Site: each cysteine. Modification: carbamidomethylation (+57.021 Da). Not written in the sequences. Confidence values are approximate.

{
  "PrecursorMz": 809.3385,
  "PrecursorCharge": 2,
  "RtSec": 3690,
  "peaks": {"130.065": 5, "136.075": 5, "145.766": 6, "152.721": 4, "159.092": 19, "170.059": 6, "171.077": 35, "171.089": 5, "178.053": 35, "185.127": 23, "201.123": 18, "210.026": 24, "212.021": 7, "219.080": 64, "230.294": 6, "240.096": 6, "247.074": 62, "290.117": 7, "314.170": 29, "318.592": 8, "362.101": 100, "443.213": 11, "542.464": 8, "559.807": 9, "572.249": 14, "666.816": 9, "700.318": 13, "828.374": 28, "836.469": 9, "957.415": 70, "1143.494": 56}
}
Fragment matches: 185.13 (y1 +R(+10)), 314.17 (y2 +E), 443.21 (y3 +E), 572.25 (y4 +E), 700.32 (y5 +Q), 828.37 (y6 +Q), 957.42 (y7 +E), 1143.49 (y8 +W), 247.07 (b2 +DM), 362.10 (b3 +D), 219.08 (a2), 159.09 (imm(W))
Matches:
1) DMDLWEQQEEER(+10) (99%)
PTMs: a heavy SILAC label on R12 | Elemental formula: C60[13C]6H98N14[15N]4O27S | Precursor error: -1.7 ppm | Matched intensity: 70% | Bonds covered: 10 of 11 | From protein: Eukaryotic translation initiation factor 3 subunit A (EIF3A, Q14152) | Location: 721-732 | Order not fixed by the main ion series: D1-M2

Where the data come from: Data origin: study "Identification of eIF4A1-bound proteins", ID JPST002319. Organism(s): Homo sapiens. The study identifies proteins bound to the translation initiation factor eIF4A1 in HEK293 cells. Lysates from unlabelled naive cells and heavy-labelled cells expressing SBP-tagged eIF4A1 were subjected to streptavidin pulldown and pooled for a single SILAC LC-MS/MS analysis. Sample details: strain: HEK293; material: cells; extract: streptavidin pulldown; silac mix: light naive cells vs heavy SBP-tagged eIF4A1-expressing cells. Digestion protease: trypsin. The data come from Q Exactive.